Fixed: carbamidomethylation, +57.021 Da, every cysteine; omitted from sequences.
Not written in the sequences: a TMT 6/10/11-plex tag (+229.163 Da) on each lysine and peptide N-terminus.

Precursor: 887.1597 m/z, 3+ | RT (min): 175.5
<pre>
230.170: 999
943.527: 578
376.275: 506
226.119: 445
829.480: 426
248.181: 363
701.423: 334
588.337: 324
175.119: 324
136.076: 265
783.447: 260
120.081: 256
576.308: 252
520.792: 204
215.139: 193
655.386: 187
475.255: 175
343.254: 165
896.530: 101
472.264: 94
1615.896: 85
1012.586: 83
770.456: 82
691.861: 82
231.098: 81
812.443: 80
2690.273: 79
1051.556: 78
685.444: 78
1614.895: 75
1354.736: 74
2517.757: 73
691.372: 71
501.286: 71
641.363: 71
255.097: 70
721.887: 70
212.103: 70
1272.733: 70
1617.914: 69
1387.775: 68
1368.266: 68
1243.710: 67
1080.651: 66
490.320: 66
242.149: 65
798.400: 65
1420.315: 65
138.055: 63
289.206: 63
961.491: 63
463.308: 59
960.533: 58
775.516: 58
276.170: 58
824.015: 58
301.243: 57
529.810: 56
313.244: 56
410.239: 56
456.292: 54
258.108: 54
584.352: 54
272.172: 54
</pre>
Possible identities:
* NMLLQNPQLAYALLQAQVVM(ox)R, probable
Intensity explained: 46% | Bonds covered: 7 of 20 | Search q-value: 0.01 | Precursor neutral mass: 2658.457 Da | Residues the ladder does not order: N1-M2, P7-L13, L14-M20
Annotation: 136.076 [imm. Y], 175.119 [y1], 230.170 [whole tag], 410.239 [int PQLA], 456.292 [y4-CH4SO], 475.255 [b2], 584.352 [y5-CH4SO], 588.337 [b3], 655.386 [y6-CH4SO], 701.423 [b4], 783.447 [y7-CH4SO], 829.480 [b5], 896.530 [y8-CH4SO], 943.527 [b6], 960.533 [y8], 1080.651 [y10-CH4SO], 1243.710 [y11-CH4SO]

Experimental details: organism=Homo sapiens. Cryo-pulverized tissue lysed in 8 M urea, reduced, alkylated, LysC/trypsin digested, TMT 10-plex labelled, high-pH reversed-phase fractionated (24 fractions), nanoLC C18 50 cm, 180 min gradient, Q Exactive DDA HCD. Sample conditions: material: lung tissue; clinical group: never-smoker lung adenocarcinoma without EGFR or ALK alteration; extract: tryptic peptides, high-pH reversed-phase fraction, global proteome; fraction: 4. Proteolysis: trypsin. Instrument used: Q Exactive. Fragmentation used: HCD.